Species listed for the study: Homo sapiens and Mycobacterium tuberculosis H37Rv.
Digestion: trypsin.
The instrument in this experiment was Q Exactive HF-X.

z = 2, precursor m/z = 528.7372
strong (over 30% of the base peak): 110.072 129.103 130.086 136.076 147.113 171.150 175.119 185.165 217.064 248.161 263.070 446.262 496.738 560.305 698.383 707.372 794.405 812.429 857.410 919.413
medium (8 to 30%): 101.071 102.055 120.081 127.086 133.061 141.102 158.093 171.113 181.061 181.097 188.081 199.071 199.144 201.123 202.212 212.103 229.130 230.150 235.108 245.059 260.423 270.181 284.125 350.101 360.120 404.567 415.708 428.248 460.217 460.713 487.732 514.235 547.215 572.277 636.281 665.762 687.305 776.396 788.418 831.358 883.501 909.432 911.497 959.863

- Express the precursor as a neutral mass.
  The neutral mass is 1055.460 Da, from (m/z − 1.00728) × 2.

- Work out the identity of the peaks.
  147.113 [y1], 248.161 [y2], 446.262 [y4], 560.305 [y5], 707.372 [y6], 794.405 [y7], 909.432 [y8], 263.070 [b2], 350.101 [b3], 129.103 [y1-H2O], 130.086 [y1-NH3], 230.150 [y2-H2O], 428.248 [y4-H2O], 776.396 [y7-H2O], 199.071 [b2-CH4SO], 245.059 [b2-H2O], 547.215 [b5-CH4SO], 496.738 [parent-CH4SO++], 460.217 [int(FNPT)], 120.081 [imm F]

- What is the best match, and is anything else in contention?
  M[Oxidation]DSFNPTTK
Confidence in the match: 0.99
Also possible: none found

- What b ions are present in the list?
  b2 and b3.

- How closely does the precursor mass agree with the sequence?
  m/z (calc) = 528.7370; error = +0.5 ppm.